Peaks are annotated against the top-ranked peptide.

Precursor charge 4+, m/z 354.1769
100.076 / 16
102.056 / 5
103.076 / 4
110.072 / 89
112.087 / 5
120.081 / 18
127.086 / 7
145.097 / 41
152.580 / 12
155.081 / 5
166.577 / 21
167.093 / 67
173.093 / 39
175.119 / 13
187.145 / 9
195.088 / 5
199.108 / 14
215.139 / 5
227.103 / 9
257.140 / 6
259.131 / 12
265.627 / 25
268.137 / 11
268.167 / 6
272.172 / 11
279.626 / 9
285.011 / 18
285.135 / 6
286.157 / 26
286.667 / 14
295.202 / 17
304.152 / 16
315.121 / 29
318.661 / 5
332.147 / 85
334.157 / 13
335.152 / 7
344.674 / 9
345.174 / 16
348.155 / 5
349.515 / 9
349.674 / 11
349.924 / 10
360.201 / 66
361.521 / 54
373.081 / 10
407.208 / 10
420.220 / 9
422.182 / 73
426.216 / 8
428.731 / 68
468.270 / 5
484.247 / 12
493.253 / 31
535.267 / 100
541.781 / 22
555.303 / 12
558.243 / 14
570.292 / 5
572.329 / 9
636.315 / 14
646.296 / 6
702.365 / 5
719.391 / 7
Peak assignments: {"110.072": "H immonium", "332.147": "b_2", "428.731": "y_7++", "167.093": "a_1", "360.201": "y_6++", "361.521": "y_9+++", "493.253": "y_8++", "286.157": "y_7+++", "541.781": "y_9++", "166.577": "b_2++", "120.081": "F immonium", "304.152": "a_2", "558.243": "b_4", "286.667": "y_5++", "199.108": "internal-PE-CO", "175.119": "y_1", "555.303": "y_5-NH3", "484.247": "y_8-H2O++", "272.172": "y_2", "349.674": "prec-H2O++++", "349.924": "prec-NH3++++", "407.208": "y_10+++", "420.220": "y_7-NH3++", "279.626": "b_4++", "227.103": "internal-PE", "572.329": "y_5", "719.391": "y_6", "257.140": "internal-HF-CO", "285.135": "internal-HF", "348.155": "b_5++", "468.270": "y_4-NH3", "102.056": "E immonium", "112.087": "R-NH3 immonium", "702.365": "y_6-NH3"}
Candidate peptides:
1) H(cam)HPEHFSGRPR - 0.55
2) HH(cam)PEHFSGRPR - 0.20
3) (cam)-HHPEHFSGRPR - 0.10
Positional isomers that this scan does not fully resolve.
Neutral mass: 1412.678 Da

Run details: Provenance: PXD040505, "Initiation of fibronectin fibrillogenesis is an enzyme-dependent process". The origin of the sample is Homo sapiens. Digest: trypsin. Precursors were fragmented using HCD.